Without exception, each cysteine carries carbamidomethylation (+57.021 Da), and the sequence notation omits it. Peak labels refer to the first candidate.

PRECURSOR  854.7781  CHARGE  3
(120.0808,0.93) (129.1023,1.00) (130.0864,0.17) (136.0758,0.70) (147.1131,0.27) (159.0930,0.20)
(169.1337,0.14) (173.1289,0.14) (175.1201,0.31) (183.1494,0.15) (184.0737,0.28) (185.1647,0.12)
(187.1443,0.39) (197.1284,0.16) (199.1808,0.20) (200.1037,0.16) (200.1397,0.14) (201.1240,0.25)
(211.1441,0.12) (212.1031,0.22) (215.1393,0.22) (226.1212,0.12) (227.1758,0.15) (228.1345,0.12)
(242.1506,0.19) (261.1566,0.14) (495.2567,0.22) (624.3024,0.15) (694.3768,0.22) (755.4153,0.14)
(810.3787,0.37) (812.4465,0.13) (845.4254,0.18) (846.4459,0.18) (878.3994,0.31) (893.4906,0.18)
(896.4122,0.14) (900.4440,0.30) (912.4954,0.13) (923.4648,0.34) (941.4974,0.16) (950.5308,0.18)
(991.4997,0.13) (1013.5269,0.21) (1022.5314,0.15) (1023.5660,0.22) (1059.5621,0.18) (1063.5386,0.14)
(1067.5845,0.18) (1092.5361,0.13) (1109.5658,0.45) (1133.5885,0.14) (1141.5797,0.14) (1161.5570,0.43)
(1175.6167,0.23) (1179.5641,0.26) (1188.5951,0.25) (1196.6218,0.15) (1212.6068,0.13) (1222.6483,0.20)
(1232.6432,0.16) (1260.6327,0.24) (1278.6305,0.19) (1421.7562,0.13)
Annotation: y1 +K at 147.11 | y2 +N at 261.16 | y4 +SF at 495.26 | y5 +E at 624.30 | y6 +W at 810.38 | y7 +L at 923.46 | y8 +V at 1022.53 | y9 +S at 1109.57 | y10 +L at 1222.65 | y12 +AQ at 1421.76 | b2 +AK at 200.14 | b9 at 900.44 | b10 +L at 1013.53 | b11 +Q at 1141.58 | y1-18 at 129.10 | y1-17 at 130.09 | y9-17 at 1092.54 | imm. F at 120.08 | imm. W at 159.09
Top candidate: AKLDASAQDLQAQLSVLWESFNK - 99%
Molecular formula: C114H180N30O37; Precursor error: -0.0 ppm; Explained intensity: 38%; Protein: Apolipoprotein A-IV (A0A8P4G643)

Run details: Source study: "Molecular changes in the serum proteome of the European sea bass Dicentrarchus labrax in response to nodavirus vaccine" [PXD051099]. The origin of the sample is Dicentrarchus labrax. The sample: material: blood serum. Protein cleavage by trypsin. MS instrument: Orbitrap Exploris 480.